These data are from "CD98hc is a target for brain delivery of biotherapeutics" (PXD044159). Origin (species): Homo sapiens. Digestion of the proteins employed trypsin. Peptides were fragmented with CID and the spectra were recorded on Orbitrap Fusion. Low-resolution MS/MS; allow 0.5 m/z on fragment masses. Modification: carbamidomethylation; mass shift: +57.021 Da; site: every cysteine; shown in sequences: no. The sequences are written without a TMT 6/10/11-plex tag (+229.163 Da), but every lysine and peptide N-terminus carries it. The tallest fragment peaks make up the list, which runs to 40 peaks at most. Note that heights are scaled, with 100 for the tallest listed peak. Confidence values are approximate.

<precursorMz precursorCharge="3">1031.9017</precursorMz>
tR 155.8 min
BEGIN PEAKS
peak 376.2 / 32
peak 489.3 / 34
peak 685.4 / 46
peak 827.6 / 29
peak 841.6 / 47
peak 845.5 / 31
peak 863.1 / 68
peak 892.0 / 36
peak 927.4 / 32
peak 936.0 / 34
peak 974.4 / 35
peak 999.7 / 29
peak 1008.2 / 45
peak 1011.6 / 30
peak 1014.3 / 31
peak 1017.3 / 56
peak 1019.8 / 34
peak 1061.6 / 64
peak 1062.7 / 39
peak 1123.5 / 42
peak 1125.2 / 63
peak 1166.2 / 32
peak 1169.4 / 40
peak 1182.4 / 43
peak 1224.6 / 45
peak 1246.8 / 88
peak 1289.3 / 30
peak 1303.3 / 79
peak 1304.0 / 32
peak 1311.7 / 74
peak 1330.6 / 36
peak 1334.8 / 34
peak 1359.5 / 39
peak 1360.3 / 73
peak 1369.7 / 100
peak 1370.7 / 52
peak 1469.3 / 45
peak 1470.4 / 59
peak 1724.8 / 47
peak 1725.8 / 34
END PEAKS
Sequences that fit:
- SMLRPLELSLPSQTSYSENEILK, secure
Mods: only the fixed ones
Precursor error: -0.0 ppm
Protein match: Uveal autoantigen with coiled-coil domains and ankyrin repeats (UACA, Q9BZF9)
Position in protein: 421-443
Stretches of unproven order: S1-L6, L8-L10, P11-Q13
Peak annotations: 1369.7: b10 | 1246.8: b20^2 | 1303.3: b21^2 | 1311.7: y9 | 863.1: y13^2 | 1061.6: y7 | 1125.2: b18^2 | 1017.3: b16^2 | 1370.7: b10 13C | 841.6: b13^2 | 1724.8: y13 | 685.4: b10^2 | 1224.6: y8 | 1182.4: b19^2 | 1359.5: b22^2 | 1062.7: y7 13C | 892.0: b14^2 | 974.4: y6 | 1019.8: y16^2 | 1725.8: y13 13C | 936.0: b15^2 | 489.3: y2 | 376.2: y1 | 927.4: b6 | 845.5: y5 | 827.6: y5-18